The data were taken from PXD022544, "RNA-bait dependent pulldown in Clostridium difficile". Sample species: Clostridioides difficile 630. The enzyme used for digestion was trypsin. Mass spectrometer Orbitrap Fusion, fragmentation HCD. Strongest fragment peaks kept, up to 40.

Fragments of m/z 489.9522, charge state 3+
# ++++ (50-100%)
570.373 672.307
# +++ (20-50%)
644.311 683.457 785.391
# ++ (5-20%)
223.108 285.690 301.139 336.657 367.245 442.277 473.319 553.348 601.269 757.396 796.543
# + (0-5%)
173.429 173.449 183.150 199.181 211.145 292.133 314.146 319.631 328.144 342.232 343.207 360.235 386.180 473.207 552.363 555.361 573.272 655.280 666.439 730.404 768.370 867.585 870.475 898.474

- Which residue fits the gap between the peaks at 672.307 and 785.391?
  Taking the difference yields 113.084, in agreement with leucine or isoleucine (L/I), residue mass 113.084.

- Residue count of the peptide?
  Number of residues: 13.

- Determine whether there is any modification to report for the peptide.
  No, nothing to report.

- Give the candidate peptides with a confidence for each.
    DRNSQAILPLRGK 0.99

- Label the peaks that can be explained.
  - 183.150: internal-LP-CO
- 211.145: internal-LP
- 285.690: y5++
- 292.133: b5-H2O++
- 301.139: b5++
- 328.144: b6-NH3++
- 336.657: b6++
- 342.232: y6++
- 343.207: y3-NH3+
- 360.235: y3+
- 367.245: internal-PLR
- 386.180: b3+
- 473.207: b4+
- 473.319: y4+
- 553.348: y5-NH3+
- 570.373: y5+
- 573.272: a5+
- 601.269: b5+
- 644.311: a6+
- 655.280: b6-NH3+
- 672.307: b6+
- 683.457: y6+
- 757.396: a7+
- 768.370: b7-NH3+
- 785.391: b7+
- 796.543: y7+
- 867.585: y8+
- 870.475: a8+
- 898.474: b8+

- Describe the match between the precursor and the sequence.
  A theoretical m/z of 489.9512 puts the error at +2.0 ppm.